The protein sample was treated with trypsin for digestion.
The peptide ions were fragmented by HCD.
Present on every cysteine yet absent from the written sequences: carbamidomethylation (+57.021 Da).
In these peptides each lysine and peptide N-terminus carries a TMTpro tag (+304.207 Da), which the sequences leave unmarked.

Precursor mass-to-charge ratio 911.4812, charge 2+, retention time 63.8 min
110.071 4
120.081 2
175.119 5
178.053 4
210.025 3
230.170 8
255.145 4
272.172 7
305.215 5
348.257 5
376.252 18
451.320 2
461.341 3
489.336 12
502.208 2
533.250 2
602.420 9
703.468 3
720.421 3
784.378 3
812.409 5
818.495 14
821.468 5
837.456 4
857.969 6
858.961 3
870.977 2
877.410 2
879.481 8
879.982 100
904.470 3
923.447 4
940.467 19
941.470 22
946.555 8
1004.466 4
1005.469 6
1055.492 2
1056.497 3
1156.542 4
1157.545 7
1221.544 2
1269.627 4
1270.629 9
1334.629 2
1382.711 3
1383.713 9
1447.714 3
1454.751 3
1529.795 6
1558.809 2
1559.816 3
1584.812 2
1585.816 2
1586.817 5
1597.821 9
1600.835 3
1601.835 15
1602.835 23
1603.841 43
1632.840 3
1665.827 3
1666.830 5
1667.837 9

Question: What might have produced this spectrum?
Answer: AILTDQPM[Oxidation]VCTPR 99%

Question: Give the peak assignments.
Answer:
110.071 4 unassigned
120.081 2 unassigned
175.119 5 y1+
178.053 4 unassigned
210.025 3 unassigned
230.170 8 unassigned
255.145 4 y2-NH3+
272.172 7 y2+
305.215 5 tag ion
348.257 5 a1+
376.252 18 b1+
451.320 2 unassigned
461.341 3 a2+
489.336 12 b2+
502.208 2 unassigned
533.250 2 y4+
602.420 9 b3+
703.468 3 b4+
720.421 3 unassigned
784.378 3 unassigned
812.409 5 y7-CH4SO+
818.495 14 b5+
821.468 5 unassigned
837.456 4 unassigned
857.969 6 unassigned
858.961 3 unassigned
870.977 2 unassigned
877.410 2 unassigned
879.481 8 p-CH4SO++
879.982 100 unassigned
904.470 3 unassigned
923.447 4 unassigned
940.467 19 y8-CH4SO+
941.470 22 y8-CH4SO+ iso1
946.555 8 b6+
1004.466 4 y8+
1005.469 6 unassigned
1055.492 2 y9-CH4SO+
1056.497 3 unassigned
1156.542 4 y10-CH4SO+
1157.545 7 unassigned
1221.544 2 unassigned
1269.627 4 y11-CH4SO+
1270.629 9 unassigned
1334.629 2 unassigned
1382.711 3 y12-CH4SO+
1383.713 9 unassigned
1447.714 3 unassigned
1454.751 3 unassigned
1529.795 6 unassigned
1558.809 2 unassigned
1559.816 3 unassigned
1584.812 2 unassigned
1585.816 2 unassigned
1586.817 5 unassigned
1597.821 9 unassigned
1600.835 3 unassigned
1601.835 15 unassigned
1602.835 23 unassigned
1603.841 43 unassigned
1632.840 3 unassigned
1665.827 3 unassigned
1666.830 5 unassigned
1667.837 9 unassigned

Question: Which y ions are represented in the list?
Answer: y1, y2, y4 and y8.

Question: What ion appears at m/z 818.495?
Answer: What appears at m/z 818.495 is b5+, namely the first 5 residues (AILTD), charge 1+.